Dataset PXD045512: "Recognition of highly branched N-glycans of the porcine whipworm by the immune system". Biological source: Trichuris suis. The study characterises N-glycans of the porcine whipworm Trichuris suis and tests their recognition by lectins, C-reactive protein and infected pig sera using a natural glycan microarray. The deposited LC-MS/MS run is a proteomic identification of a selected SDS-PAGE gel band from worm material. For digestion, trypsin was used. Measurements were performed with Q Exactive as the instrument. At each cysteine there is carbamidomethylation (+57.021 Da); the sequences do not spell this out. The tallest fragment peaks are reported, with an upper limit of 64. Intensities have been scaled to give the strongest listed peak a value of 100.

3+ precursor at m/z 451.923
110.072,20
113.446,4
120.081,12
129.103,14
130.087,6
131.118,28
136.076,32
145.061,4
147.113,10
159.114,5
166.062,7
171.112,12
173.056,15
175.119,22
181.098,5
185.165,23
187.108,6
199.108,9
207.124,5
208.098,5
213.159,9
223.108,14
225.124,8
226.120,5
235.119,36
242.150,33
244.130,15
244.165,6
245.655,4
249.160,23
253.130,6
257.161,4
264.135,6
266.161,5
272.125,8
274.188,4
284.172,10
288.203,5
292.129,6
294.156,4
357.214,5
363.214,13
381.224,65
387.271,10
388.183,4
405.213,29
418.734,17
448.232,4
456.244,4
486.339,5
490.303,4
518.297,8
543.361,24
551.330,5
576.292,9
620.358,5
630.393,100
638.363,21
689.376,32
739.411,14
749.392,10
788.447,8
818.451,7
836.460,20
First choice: LQYIPTSGIPHK - 99%
Modified residues: none | Theoretical neutral mass: 1352.7452 Da | Explained intensity: 40% | Cleavages seen: 9 of 11 | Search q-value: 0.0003 | Protein: Sodium / potassium ATPase beta chain (M514_09211, A0A085NLA7) | Species: Trichuris suis | Neutral mass: 1352.747 Da
Fragment ions: 110.072 (imm. H), 129.103 (y1-H2O+), 130.087 (y1-NH3+), 136.076 (imm. Y), 147.113 (y1+), 225.124 (b2-NH3+), 242.150 (b2+), 266.161 (y2-H2O+), 284.172 (y2+), 363.214 (y3-H2O+), 381.224 (y3+), 388.183 (b3-NH3+), 405.213 (b3+), 418.734 (y8++), 456.244 (internal PTSGI), 490.303 (a4+), 518.297 (b4+), 551.330 (y5+), 620.358 (y6-H2O+), 638.363 (y6+), 739.411 (y7+), 818.451 (y8-H2O+), 836.460 (y8+)